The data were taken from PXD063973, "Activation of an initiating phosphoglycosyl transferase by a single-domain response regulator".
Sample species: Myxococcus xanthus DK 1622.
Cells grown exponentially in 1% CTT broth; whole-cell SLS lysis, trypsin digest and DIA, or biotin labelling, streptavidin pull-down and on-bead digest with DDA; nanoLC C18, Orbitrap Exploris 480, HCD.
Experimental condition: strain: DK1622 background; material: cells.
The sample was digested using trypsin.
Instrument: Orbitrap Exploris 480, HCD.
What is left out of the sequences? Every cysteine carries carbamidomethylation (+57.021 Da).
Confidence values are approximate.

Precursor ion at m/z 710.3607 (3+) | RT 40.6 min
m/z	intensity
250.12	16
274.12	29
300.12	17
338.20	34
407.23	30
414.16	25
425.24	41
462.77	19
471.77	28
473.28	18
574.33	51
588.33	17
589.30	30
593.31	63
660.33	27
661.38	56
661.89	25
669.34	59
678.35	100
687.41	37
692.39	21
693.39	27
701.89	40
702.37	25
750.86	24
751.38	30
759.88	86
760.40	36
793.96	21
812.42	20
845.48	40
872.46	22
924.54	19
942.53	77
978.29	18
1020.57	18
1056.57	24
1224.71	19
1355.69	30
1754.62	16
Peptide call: [-17.0265]-QILSWYPSDNPGTLTNLAR, 0.99
Modified residues: cyclisation to pyroglutamate on the N-terminus; Precursor error: +0.6 ppm; Cleavages seen: 10 of 18; Protein match: fructose-bisphosphate aldolase (MXAN_3743, Q1D5Z8); Residues: 26-44; Observed mass: 2128.060 Da; Order not shown by the fragments: Q1-L3, P7-D9, G12-T13, N16-R19
Peaks accounted for: 678.35: y13 2+; 759.88: y14 2+; 942.53: y9; 593.31: b5-H2O; 669.34: y13-H2O 2+; 574.33: y5; 425.24: b4; 845.48: y8; 687.41: y6; 338.20: b3; 1355.69: y13; 407.23: b4-H2O; 274.12: int. SW; 471.77: y9 2+; 414.16: int. PSDN; 1056.57: y10; 750.86: y14-H2O 2+; 462.77: y9-H2O 2+; 924.54: y9-H2O; 473.28: y4; 300.12: int. PSD